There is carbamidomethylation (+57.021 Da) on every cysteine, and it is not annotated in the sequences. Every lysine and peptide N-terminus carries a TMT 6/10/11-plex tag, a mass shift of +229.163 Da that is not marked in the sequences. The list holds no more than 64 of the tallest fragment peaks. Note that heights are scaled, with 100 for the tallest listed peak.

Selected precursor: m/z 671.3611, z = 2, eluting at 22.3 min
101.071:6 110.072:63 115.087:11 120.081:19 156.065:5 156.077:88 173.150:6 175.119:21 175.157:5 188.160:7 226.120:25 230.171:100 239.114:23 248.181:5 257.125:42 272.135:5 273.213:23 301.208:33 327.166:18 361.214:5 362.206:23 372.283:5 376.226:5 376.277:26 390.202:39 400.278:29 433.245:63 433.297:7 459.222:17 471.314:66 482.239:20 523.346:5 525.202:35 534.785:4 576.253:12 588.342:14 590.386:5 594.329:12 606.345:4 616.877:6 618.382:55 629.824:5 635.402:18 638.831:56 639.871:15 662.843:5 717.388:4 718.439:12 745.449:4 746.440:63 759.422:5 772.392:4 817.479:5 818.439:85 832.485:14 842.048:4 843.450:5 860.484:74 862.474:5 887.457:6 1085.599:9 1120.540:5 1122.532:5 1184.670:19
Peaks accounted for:
* 156.077 = y1
* 257.125 = y2
* 482.239 = y4
* 301.208 = b1
* 400.278 = b2
* 471.314 = b3
* 618.382 = b4
* 746.440 = b5
* 860.484 = b6
* 1085.599 = b8
* 239.114 = y2-H2O
* 843.450 = b6-NH3
* 273.213 = a1
* 372.283 = a2
* 590.386 = a4
* 832.485 = a6
* 662.843 = precursor-NH3++
* 226.120 = int(PQ)
* 327.166 = int(PQT)
* 101.071 = Imm-Q
* 110.072 = Imm-H
* 120.081 = Imm-F
* 230.171 = whole tag
Call: AVAFQNPQTH
Confidence: 99%
Could also be: n/a
Modified residues: only the fixed ones
Matched intensity: 57%
Backbone bonds with an ion: 8 of 9
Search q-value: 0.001
Protein: Cytochrome b-c1 complex subunit 2, mitochondrial (UQCRC2, P22695)

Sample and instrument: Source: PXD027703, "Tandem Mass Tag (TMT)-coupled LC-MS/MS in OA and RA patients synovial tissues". The sample was sourced from Homo sapiens. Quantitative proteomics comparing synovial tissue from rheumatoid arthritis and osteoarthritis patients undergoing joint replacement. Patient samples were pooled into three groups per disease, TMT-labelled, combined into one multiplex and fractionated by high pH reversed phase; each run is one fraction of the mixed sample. The sample: run type: fraction series; material: synovial tissue; mixed groups: rheumatoid arthritis pools and osteoarthritis pools; extract: high pH reversed-phase peptide fraction. Enzyme: trypsin. Spectra were acquired by HCD fragmentation; the instrument was Q Exactive.